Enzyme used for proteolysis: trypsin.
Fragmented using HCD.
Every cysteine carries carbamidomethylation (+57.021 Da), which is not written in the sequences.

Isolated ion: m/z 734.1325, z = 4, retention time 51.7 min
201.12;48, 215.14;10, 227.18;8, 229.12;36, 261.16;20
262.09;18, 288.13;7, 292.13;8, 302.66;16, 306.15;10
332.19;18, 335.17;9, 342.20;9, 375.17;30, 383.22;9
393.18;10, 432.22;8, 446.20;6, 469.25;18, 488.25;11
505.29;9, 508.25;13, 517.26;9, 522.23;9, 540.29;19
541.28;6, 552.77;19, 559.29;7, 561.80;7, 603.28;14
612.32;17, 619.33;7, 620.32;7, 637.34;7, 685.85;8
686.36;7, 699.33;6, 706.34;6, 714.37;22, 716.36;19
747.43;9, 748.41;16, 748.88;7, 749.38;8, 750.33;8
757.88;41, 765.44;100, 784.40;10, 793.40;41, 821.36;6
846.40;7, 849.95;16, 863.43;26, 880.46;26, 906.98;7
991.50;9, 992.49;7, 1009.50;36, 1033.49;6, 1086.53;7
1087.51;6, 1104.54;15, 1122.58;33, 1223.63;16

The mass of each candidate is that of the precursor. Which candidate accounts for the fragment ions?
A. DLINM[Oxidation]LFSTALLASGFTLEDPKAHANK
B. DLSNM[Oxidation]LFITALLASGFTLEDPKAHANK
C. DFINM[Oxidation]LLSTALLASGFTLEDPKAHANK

(A)
Match counts for b and y ions: 22 for A, 18 for B and 18 for C.

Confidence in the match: firm
Ions assigned:
m/z 261.16: y2 +NK
m/z 332.19: y3 +A
m/z 469.25: y4 +H
m/z 540.29: y5 +A
m/z 765.44: y7 +PK
m/z 383.22: y7 2+
m/z 880.46: y8 +D
m/z 1009.50: y9 +E
m/z 1122.58: y10 +L
m/z 561.80: y10 2+
m/z 1223.63: y11 +T
m/z 612.32: y11 2+
m/z 685.85: y12 2+ +F
m/z 714.37: y13 2+ +G
m/z 757.88: y14 2+ +S
m/z 793.40: y15 2+ +A
m/z 849.95: y16 2+ +L
m/z 229.12: b2 +DL
m/z 342.20: b3 +I
m/z 603.28: b5 +NM[Oxidation]
m/z 716.36: b6 +L
m/z 863.43: b7 +F
m/z 748.41: y7-NH3
m/z 432.22: y8-NH3 2+
m/z 991.50: y9-H2O
m/z 992.49: y9-NH3
m/z 748.88: y14-H2O 2+
m/z 784.40: y15-H2O 2+
m/z 699.33: b6-NH3
m/z 846.40: b7-NH3
m/z 1104.54: b10-H2O
m/z 201.12: a2
m/z 215.14: internal-TL
m/z 227.18: internal-LI
m/z 262.09: internal-NM[Oxidation]
m/z 288.13: internal-GFT-H2O
m/z 292.13: internal-SGF
m/z 306.15: internal-GFT
m/z 375.17: internal-INM[Oxidation]
m/z 393.18: internal-SGFT
m/z 488.25: internal-LINM[Oxidation]
m/z 505.29: internal-PKAHA
m/z 619.33: internal-PKAHAN
m/z 749.38: y14-H2O 2+ 13C